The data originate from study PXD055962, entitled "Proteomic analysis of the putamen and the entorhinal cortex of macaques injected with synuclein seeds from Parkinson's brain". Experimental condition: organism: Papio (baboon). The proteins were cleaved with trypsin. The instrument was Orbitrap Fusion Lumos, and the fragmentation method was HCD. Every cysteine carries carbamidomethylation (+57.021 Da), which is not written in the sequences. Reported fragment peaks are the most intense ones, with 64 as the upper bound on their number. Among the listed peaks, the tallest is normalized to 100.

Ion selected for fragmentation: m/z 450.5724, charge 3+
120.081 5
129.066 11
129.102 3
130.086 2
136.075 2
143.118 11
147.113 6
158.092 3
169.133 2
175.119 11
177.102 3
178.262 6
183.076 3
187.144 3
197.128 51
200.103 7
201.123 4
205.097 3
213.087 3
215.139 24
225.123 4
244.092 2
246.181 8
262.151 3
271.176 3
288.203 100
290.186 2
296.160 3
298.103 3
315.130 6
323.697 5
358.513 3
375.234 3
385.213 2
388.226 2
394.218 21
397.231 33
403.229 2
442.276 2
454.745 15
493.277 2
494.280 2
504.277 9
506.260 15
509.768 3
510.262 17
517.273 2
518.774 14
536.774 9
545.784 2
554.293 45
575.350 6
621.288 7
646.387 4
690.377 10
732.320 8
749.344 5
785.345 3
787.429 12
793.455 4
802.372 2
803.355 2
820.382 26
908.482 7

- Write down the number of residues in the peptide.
  Residues: 11.

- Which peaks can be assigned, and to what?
  imm(F) 120.081; y1-17 158.092; y1 175.119; int(AQ) 200.103; a2 215.139; b2-18 225.123; int(QD) 244.092; y2-17 271.176; y2 288.203; int(FK[Methyl]) 290.186; b3-18 296.160; int(AQD) 315.130; y5^2 323.697; y6-18^2 388.226; y6^2 397.231; y3 403.229; y7^2 454.745; y4 504.277; int(DFK[Methyl]T) 506.260; y8-18^2 509.768; y8-17^2 510.262; y8^2 518.774; y9-17^2 545.784; y9^2 554.293; y5 646.387; y6 793.455; y7 908.482

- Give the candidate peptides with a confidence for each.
  EIAQDFK[Methyl]TDLR
ID confidence: strong
Alternatives: nothing close

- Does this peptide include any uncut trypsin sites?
  None.

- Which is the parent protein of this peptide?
  Core Histone H2A/H2B/H3 domain-containing protein (A0A8I5N9J9, Papio anubis), residues 119 to 129 (not unique: other genes encoding it, 9).